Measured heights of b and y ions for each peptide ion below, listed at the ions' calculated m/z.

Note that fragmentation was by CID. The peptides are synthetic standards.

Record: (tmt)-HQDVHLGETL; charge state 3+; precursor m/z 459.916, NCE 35
132.102 <2> [y1]
233.150 <8> [y2]
248.147 <3> [b2++]
305.661 <4> [b3++]
355.195 <1> [b4++]
367.229 <7> [b1]
423.725 <8> [b5++]
442.230 <11> [y8++]
480.267 <9> [b6++]
506.259 <3> [y9++]
508.777 <5> [b7++]
532.298 <2> [y5]
573.299 <57> [b8++]
610.315 <9> [b3]
623.823 <100> [b9++]
709.383 <1> [b4]

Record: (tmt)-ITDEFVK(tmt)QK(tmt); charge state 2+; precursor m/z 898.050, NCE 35
343.254 <17> [b1]
376.276 <17> [y1]
444.302 <11> [b2]
480.834 <2> [y4++]
504.334 <20> [y2]
554.368 <14> [y5++]
559.329 <99> [b3]
618.889 <100> [y6++]
646.387 <9> [b7++]
676.403 <8> [y7++]
688.371 <32> [b4]
710.416 <19> [b8++]
726.927 <28> [y8++]
835.440 <31> [b5]
861.592 <58> [y3]
934.508 <25> [b6]
960.661 <26> [y4]
1107.729 <34> [y5]
1236.772 <92> [y6]
1291.766 <21> [b7]
1351.799 <14> [y7]
1419.825 <16> [b8]
1452.846 <44> [y8]

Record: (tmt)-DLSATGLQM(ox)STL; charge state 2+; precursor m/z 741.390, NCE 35
233.150 <3> [y2]
320.182 <6> [y3]
345.197 <12> [b1]
458.281 <21> [b2]
467.217 <15> [y4]
545.313 <24> [b3]
595.276 <41> [y5]
616.350 <100> [b4]
708.360 <15> [y6]
717.398 <56> [b5]
765.381 <24> [y7]
774.419 <12> [b6]
866.429 <44> [y8]
887.504 <79> [b7]
937.466 <18> [y9]
1015.562 <53> [b8]
1024.498 <15> [y10]
1162.598 <24> [b9]
1249.630 <9> [b10]

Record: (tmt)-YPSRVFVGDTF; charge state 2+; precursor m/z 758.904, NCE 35
393.234 <10> [b1]
416.748 <2> [b5++]
490.286 <11> [b2]
539.816 <5> [b7++]
562.790 <1> [y10++]
568.327 <4> [b8++]
577.318 <11> [b3]
625.840 <100> [b9++]
676.364 <53> [b10++]
685.319 <17> [y6]
733.419 <2> [b4]
832.488 <2> [b5]
979.556 <2> [b6]
1078.625 <3> [b7]
1124.573 <22> [y10]
1250.673 <2> [b9]

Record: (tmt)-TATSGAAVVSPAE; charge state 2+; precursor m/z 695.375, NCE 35
219.098 <3> [y2]
316.150 <35> [y3]
403.182 <66> [y4]
502.251 <15> [y5]
503.303 <5> [b3]
601.319 <9> [y6]
672.356 <5> [y7]
718.393 <5> [b6]
789.430 <13> [b7]
887.447 <2> [y10]
888.499 <31> [b8]
987.567 <100> [b9]
988.495 <46> [y11]
1074.599 <56> [b10]

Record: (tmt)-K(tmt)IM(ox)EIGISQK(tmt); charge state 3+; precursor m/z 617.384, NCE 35
376.276 <25> [y1]
488.799 <50> [b4++]
504.334 <25> [y2]
545.341 <50> [b5++]
573.852 <100> [b6++]
591.366 <100> [y3]
630.393 <75> [b7++]
673.910 <25> [b8++]
761.472 <75> [y5]
847.548 <100> [b3]

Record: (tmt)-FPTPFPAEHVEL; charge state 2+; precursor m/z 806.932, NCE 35
349.179 <4> [y6++]
377.239 <14> [b1]
497.272 <8> [y4]
575.339 <11> [b3]
618.817 <2> [y11++]
626.314 <6> [y5]
627.329 <100> [b9++]
676.864 <76> [b10++]
697.352 <1> [y6]
741.385 <86> [b11++]
794.404 <12> [y7]
819.460 <38> [b5]
916.513 <1> [b6]
987.550 <13> [b7]
1038.526 <7> [y9]
1116.593 <51> [b8]
1236.626 <12> [y11]
1253.652 <4> [b9]

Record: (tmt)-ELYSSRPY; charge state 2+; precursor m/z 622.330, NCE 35
279.134 <21> [y2]
359.213 <20> [b1]
386.685 <1> [y6++]
435.235 <2> [y3]
443.227 <1> [y7++]
472.297 <15> [b2]
483.266 <100> [b6++]
522.267 <20> [y4]
531.793 <20> [b7++]
609.299 <9> [y5]
635.360 <13> [b3]
722.392 <11> [b4]
772.362 <16> [y6]
809.424 <11> [b5]
885.446 <24> [y7]
965.525 <4> [b6]